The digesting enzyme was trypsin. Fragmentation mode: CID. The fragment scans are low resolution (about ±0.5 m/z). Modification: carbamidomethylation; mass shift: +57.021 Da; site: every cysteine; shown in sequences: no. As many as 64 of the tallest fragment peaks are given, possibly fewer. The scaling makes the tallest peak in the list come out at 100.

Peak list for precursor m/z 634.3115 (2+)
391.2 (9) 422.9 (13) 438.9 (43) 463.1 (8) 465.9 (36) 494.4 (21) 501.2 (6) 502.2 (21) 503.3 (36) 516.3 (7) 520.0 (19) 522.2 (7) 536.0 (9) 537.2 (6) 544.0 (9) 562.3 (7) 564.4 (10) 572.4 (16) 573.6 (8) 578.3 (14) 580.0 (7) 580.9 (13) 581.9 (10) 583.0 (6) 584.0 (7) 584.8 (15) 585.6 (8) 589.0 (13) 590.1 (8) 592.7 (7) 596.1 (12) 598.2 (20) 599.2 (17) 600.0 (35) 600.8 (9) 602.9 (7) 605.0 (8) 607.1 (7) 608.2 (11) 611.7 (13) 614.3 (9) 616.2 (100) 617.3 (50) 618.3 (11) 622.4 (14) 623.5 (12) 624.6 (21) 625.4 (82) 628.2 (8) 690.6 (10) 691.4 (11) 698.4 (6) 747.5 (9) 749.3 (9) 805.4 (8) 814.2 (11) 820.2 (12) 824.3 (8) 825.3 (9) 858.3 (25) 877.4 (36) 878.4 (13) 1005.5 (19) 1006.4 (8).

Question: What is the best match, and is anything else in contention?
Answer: VYQGEIDGGTTK - 99%

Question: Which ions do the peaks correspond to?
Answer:
b3 391.2
y5 463.1
y10(2+) 503.3
y6 578.3
y11(2+) 584.8
precursor-H2O(2+) 625.4
y7 691.4
b7 805.4
y9 877.4
y9 isotope 878.4
y10 1005.5
y10 isotope 1006.4